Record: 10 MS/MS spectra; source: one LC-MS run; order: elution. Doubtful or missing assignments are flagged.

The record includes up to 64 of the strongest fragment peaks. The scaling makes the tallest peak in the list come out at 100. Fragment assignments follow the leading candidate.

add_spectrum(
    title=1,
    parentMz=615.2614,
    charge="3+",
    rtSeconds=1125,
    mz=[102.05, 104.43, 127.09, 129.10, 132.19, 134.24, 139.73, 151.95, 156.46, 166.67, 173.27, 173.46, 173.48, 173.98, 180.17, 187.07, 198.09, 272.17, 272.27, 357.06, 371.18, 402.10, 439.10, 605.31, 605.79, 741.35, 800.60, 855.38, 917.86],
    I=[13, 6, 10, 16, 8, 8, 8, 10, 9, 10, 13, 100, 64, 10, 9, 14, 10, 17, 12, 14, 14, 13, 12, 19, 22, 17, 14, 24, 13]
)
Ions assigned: 855.38 is y8, 741.35 is y6, 272.17 is y2, 371.18 is y6^2, 102.05 is Imm-E
Rank 1: NKGEDDGSGEGGPNEEPR (tentative, 60%)

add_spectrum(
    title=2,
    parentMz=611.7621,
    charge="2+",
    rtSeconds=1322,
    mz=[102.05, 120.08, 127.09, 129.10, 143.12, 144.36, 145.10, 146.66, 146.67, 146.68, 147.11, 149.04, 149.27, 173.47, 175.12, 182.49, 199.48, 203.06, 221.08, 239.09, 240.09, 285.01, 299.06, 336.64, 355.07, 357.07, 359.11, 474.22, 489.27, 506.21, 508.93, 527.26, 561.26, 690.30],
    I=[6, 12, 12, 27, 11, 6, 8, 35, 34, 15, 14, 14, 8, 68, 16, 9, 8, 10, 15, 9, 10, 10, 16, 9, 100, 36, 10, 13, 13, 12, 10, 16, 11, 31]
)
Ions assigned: 690.30 is y6, 175.12 is y1, 474.22 is y4, 561.26 is y5, 359.11 is b4-H2O, 203.06 is b2, 102.05 is Imm-E
Rank 1: SDSSGVESPSDR (fairly confident, 90%)

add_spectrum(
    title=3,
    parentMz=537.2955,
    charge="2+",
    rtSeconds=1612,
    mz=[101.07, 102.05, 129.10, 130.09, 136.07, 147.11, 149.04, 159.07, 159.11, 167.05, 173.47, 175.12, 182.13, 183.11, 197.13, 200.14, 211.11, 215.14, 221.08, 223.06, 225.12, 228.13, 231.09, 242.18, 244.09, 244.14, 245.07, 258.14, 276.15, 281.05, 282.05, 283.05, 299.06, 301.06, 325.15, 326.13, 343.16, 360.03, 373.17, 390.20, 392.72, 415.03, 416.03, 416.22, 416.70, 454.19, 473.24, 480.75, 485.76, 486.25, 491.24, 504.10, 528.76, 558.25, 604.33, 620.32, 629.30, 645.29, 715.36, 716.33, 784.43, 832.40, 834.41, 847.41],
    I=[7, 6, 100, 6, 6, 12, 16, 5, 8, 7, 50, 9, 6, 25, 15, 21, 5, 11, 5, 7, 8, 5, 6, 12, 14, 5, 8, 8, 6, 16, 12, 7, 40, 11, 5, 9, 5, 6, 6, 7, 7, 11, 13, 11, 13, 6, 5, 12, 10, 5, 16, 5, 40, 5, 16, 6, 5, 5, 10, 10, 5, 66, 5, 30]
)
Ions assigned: none
Rank 1: unknown

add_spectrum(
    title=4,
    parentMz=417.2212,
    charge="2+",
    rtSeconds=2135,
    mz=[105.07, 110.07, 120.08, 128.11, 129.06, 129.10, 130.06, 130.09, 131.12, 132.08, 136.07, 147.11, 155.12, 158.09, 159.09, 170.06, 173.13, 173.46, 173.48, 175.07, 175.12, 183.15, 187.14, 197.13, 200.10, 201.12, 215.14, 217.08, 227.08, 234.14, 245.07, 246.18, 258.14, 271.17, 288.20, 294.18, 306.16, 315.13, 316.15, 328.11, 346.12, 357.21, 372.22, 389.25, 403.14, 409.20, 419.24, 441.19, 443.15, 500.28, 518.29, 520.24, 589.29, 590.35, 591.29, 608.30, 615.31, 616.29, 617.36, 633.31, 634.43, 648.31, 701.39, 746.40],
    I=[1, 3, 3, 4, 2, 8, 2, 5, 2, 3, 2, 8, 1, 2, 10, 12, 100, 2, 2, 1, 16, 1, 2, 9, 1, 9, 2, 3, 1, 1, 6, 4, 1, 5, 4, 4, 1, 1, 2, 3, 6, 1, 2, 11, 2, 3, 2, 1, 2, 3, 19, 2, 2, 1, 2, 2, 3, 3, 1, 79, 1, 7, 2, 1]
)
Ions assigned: 173.13 is a2, 633.31 is y5, 518.29 is y4, 175.12 is y1, 389.25 is y3, 201.12 is b2, 197.13 is internal TL-H2O, 245.07 is internal DE, 346.12 is internal DET, 271.17 is y2-NH3, 288.20 is y2, 328.11 is internal DET-H2O, 615.31 is y5-H2O, 616.29 is y5-NH3, 217.08 is internal DE-CO, 500.28 is y4-H2O, 158.09 is y1-NH3, 372.22 is y3-NH3, 215.14 is internal TL, 316.15 is b3, 187.14 is internal TL-CO, 746.40 is y6
Rank 1: SIDETLR (confident, 98%)

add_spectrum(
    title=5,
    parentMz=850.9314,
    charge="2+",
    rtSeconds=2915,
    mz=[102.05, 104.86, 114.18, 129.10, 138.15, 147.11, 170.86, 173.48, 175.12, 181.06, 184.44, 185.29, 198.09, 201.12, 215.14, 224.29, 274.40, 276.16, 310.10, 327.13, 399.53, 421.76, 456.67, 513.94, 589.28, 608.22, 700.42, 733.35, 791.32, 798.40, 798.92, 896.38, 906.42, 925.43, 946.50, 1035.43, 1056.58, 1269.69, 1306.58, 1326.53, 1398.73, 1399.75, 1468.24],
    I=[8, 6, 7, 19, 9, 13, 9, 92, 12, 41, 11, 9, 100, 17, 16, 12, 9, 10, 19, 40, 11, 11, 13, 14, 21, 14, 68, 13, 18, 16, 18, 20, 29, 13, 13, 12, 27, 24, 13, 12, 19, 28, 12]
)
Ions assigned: none
Rank 1: none found

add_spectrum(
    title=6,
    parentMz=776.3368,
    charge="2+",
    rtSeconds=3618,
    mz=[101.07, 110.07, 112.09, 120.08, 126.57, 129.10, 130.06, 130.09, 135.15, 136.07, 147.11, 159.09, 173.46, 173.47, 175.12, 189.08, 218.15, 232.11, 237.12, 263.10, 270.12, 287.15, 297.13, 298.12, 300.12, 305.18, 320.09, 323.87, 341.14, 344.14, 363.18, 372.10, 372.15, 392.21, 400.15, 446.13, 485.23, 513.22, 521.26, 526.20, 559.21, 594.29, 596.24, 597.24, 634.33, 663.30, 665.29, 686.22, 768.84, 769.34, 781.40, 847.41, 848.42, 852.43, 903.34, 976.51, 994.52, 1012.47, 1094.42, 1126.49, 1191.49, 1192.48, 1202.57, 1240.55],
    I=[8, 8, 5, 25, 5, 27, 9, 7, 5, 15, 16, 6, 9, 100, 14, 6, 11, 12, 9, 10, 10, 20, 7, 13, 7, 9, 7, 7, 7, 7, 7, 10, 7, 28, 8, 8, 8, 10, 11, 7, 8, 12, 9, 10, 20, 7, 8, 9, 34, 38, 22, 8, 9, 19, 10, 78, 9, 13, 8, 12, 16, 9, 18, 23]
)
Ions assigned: none
Rank 1: no confident match

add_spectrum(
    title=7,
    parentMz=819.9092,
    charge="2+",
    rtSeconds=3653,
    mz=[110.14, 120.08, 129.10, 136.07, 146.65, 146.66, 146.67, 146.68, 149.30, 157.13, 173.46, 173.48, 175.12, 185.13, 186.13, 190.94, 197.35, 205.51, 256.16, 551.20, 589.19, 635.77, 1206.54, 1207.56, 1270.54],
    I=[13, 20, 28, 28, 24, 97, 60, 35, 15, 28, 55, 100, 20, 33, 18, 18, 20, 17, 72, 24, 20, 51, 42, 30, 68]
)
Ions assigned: none
Rank 1: none found

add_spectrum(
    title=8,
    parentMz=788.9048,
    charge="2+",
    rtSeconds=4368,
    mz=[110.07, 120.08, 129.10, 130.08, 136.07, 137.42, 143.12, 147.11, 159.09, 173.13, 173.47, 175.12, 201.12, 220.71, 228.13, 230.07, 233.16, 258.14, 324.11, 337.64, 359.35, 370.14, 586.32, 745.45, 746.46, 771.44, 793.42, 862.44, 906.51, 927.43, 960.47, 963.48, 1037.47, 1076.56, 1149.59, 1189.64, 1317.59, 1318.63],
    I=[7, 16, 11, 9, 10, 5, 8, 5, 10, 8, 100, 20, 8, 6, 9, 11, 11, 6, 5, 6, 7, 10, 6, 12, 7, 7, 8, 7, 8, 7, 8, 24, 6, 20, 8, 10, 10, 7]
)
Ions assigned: 963.48 is y8, 1076.56 is y9, 230.07 is b2, 129.10 is y1-H2O, 1189.64 is y10, 370.14 is b4-H2O, 130.08 is y1-NH3, 862.44 is y7, 586.32 is y10-H2O^2, 147.11 is y1
Rank 1: DNGTLLTQVQQTMK (fairly confident, 90%)

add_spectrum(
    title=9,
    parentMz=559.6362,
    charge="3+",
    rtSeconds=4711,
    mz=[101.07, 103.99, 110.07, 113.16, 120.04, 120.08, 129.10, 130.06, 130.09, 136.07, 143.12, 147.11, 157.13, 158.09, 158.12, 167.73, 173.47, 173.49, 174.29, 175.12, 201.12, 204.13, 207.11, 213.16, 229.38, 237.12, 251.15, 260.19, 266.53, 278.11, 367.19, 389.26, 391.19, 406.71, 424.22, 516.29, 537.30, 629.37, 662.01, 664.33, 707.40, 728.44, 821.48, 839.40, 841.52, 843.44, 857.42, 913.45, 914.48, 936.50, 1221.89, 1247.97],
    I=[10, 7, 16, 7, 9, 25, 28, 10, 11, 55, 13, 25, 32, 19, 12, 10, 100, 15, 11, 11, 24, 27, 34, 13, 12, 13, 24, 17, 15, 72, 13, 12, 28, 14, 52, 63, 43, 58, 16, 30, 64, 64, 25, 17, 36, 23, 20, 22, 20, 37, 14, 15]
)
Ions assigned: 707.40 is y7, 136.07 is Imm-Y, 424.22 is y4, 537.30 is y5, 129.10 is y1-H2O, 204.13 is y2, 147.11 is y1, 120.08 is Imm-F, 251.15 is b2, 839.40 is b8-H2O, 110.07 is Imm-H, 367.19 is y3, 130.09 is y1-NH3
Rank 1: LHSFDVGTIGLLGYGK (confident, 98%)
Probably co-isolated: YNIVLPPFR [z=2] - 175.12 is y1, 278.11 is b2, 391.19 is b3, 516.29 is y4, 629.37 is y5, 728.44 is y6, 841.52 is y7

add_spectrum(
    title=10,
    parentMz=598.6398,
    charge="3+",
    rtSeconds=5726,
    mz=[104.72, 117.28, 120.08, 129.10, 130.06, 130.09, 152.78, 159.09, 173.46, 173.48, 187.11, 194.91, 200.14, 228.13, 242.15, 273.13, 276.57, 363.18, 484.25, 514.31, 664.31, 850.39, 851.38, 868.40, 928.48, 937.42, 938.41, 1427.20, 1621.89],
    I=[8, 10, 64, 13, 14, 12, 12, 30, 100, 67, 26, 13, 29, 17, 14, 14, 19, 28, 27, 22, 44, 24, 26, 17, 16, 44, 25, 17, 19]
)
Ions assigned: 120.08 is Imm-F, 664.31 is y6, 937.42 is y8, 159.09 is Imm-W, 200.14 is a2, 363.18 is y3, 484.25 is b4, 187.11 is internal SV, 850.39 is y7, 228.13 is b2, 242.15 is internal LQ, 129.10 is y1-H2O, 130.09 is y1-NH3
Rank 1: NLQQIFLSWDSVSEK (fairly confident, 90%)

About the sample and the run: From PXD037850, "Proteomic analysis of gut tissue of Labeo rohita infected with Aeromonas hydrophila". The sample is from Labeo rohita. Sample details: material: intestine tissue; treatment: vehicle (PBS injection); time: 48 hours post infection. The proteins were cleaved with trypsin. The measurements used Orbitrap Fusion as the mass spectrometer and HCD for fragmentation.